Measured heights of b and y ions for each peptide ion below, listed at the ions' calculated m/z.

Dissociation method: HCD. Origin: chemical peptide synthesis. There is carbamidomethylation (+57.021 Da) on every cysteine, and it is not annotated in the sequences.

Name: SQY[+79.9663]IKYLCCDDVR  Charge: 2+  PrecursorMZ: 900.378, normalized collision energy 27
175.119  120 [y1]
216.098  220 [b2]
274.187  800 [y2]
389.214  190 [y3]
459.128  1000 [b3]
504.241  50 [y4]
572.212  580 [b4]
614.776  50 [y9^2+]
664.272  150 [y5]
671.318  50 [y10^2+]
700.307  140 [b5]
792.833  460 [y11^2+]
824.303  510 [y6]
856.862  40 [y12^2+]
863.370  320 [b6]
937.387  640 [y7]
976.454  250 [b7]
1100.450  990 [y8]
1136.485  50 [b8]
1228.545  590 [y9]
1296.515  30 [b9]
1341.629  210 [y10]
1411.542  80 [b10]
1526.569  260 [b11]
1584.659  60 [y11]
1625.638  20 [b12]

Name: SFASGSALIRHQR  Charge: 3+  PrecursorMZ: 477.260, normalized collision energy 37
175.119  190 [y1]
235.108  220 [b2]
303.178  50 [y2]
306.145  20 [b3]
355.214  10 [y5^2+]
411.756  20 [y6^2+]
440.236  100 [y3]
447.275  20 [y7^2+]
490.791  30 [y8^2+]
519.302  150 [y9^2+]
562.818  500 [y10^2+]
598.336  1000 [y11^2+]
671.871  30 [y12^2+]

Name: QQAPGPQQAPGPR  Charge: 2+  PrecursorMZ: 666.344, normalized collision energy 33
175.119  20 [y1]
257.124  170 [b2]
272.172  10 [y2]
328.162  190 [b3]
329.193  20 [y3]
425.214  20 [b4]
425.730  160 [y8^2+]
426.246  340 [y4]
454.241  40 [y9^2+]
497.283  130 [y5]
502.767  970 [y10^2+]
538.286  190 [y11^2+]
579.289  60 [b6]
625.342  70 [y6]
753.400  20 [y7]
850.453  130 [y8]
906.443  10 [b9]
907.474  160 [y9]
1004.527  1000 [y10]
1075.564  280 [y11]

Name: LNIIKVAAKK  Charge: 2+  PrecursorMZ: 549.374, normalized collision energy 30
147.113  560 [y1]
275.208  260 [y2]
346.245  380 [y3]
379.268  40 [y7^2+]
417.282  500 [y4]
492.832  1000 [y9^2+]
516.350  790 [y5]
582.397  180 [b5]
644.445  20 [y6]
681.466  180 [b6]
752.503  160 [b7]
757.529  30 [y7]
823.540  210 [b8]
951.635  90 [b9]
984.656  210 [y9]